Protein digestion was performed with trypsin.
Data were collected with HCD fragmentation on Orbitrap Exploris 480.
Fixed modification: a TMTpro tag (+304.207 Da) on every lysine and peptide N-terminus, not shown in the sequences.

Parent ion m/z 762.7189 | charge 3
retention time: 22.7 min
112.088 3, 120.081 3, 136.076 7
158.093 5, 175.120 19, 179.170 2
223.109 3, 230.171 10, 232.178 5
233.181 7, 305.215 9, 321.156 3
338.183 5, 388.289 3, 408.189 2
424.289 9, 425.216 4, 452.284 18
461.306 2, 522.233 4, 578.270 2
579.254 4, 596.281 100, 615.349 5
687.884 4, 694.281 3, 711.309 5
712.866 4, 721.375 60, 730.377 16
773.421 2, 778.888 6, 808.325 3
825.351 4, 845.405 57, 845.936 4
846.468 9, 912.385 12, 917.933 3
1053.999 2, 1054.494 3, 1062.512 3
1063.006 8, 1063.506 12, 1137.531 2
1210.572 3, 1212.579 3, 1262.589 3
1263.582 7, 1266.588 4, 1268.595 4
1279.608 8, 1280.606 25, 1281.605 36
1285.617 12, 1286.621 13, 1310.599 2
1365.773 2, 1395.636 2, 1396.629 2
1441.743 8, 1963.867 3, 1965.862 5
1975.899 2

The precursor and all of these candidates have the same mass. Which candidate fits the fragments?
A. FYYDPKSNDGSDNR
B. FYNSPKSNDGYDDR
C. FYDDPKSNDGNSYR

(C)
Compare the matched b and y ions: 4 for A, 4 for B and 17 for C.

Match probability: 99%
Peak identities: 112.088 is R-NH3 immonium, 120.081 is F immonium, 136.076 is Y immonium, 158.093 is y1-NH3, 175.120 is y1, 305.215 is intact tag, 321.156 is y2-NH3, 338.183 is y2, 408.189 is y3-NH3, 424.289 is a1, 425.216 is y3, 452.284 is b1, 522.233 is y4-NH3, 578.270 is y5-H2O, 579.254 is y5-NH3, 596.281 is y5, 615.349 is b2, 687.884 is b6++, 694.281 is y6-NH3, 711.309 is y6, 712.866 is y10-NH3++, 721.375 is y10++, 730.377 is b3, 778.888 is y11++, 808.325 is y7-NH3, 825.351 is y7, 845.405 is b4, 845.936 is b9++, 846.468 is internal PKSND, 912.385 is y8, 917.933 is y13++, 1441.743 is y10